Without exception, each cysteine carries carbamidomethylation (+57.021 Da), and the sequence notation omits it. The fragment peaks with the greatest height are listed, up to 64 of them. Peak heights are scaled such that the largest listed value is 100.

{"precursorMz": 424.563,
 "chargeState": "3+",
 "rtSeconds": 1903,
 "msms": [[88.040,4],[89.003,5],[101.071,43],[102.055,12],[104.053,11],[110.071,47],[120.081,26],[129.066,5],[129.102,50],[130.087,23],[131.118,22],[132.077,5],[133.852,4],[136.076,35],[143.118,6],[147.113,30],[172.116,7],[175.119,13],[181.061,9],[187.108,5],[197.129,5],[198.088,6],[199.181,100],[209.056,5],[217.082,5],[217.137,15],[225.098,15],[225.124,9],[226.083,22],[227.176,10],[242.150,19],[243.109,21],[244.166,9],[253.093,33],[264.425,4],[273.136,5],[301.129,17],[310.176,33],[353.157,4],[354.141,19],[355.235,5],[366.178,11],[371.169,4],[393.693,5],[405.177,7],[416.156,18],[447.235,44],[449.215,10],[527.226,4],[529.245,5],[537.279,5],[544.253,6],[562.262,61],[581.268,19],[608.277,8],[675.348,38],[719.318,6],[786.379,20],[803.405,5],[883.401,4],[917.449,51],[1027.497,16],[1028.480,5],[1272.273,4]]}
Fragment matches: 88.040 -> imm D; 101.071 -> imm Q; 110.071 -> imm H; 129.102 -> y1-H2O; 130.087 -> y1-NH3; 136.076 -> imm Y; 147.113 -> y1; 199.181 -> a2; 225.098 -> internal DH-CO; 227.176 -> b2; 242.150 -> internal LQ; 243.109 -> internal QN; 253.093 -> internal DH; 273.136 -> internal HY-CO; 301.129 -> internal HY; 310.176 -> y2; 355.235 -> b3; 366.178 -> internal IDH; 371.169 -> internal QNQ; 393.693 -> y6-NH3++; 416.156 -> internal DHY; 447.235 -> y3; 529.245 -> internal IDHY; 544.253 -> y4-H2O; 562.262 -> y4; 675.348 -> y5; 786.379 -> y6-NH3; 803.405 -> y6; 917.449 -> y7; 1027.497 -> y8-H2O; 1028.480 -> y8-NH3
Rank 1: LLQNQIDHYK
Match probability: 99%
Lower-ranked matches: -
Mods: none
Monoisotopic mass: 1270.6670 Da
Cleavages seen: 8 of 9
Protein: TMF_TATA_bd domain-containing protein (A0A3Q0KU06)
Position in protein: 739-748
Protein's organism: Schistosoma mansoni

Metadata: Sample organism: Schistosoma mansoni. The sample was digested using trypsin.